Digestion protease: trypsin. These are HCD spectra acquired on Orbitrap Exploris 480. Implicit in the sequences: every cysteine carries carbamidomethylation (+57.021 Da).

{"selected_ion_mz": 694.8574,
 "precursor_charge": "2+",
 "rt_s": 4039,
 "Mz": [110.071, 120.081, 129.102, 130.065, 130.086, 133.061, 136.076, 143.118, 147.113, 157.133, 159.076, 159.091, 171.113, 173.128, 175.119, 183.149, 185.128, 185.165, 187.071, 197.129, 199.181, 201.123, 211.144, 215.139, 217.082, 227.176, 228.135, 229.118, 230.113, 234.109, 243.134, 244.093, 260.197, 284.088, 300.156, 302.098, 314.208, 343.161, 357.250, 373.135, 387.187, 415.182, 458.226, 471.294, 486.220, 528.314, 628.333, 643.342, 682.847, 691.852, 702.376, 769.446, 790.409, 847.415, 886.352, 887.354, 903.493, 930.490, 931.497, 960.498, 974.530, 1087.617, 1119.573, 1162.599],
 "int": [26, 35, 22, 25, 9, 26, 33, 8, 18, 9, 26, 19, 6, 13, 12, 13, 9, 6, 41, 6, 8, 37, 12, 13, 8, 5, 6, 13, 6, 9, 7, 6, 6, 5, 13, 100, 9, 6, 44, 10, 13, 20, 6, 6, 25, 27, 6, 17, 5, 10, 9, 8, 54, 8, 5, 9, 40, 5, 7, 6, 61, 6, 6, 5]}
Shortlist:
#1 DADIAIFDGNPLK [99%]
Modifications: none | Chemical formula: C62H97N15O21 | Matched intensity: 66% | Cleavages seen: 11 of 12 | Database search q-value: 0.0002
Peak labels: b3 = 302.098 | y9 = 974.530 | y7 = 790.409 | y3 = 357.250 | b2 = 187.071 | y8 = 903.493 | int DI-28 = 201.123 | F immonium = 120.081 | y5 = 528.314 | a2 = 159.076 | b5 = 486.220 | y1-18 = 129.102 | b4 = 415.182 | y1 = 147.113 | y6 = 643.342 | int DI = 229.118 | a4 = 387.187 | int ADI = 300.156 | int PL-28 = 183.149 | int PL = 211.144 | int IA = 185.128 | int IA-28 = 157.133 | y1-17 = 130.086 | y10 = 1087.617 | y12-18^2+ = 628.333 | y4 = 471.294 | y2 = 260.197 | a5 = 458.226 | b3-18 = 284.088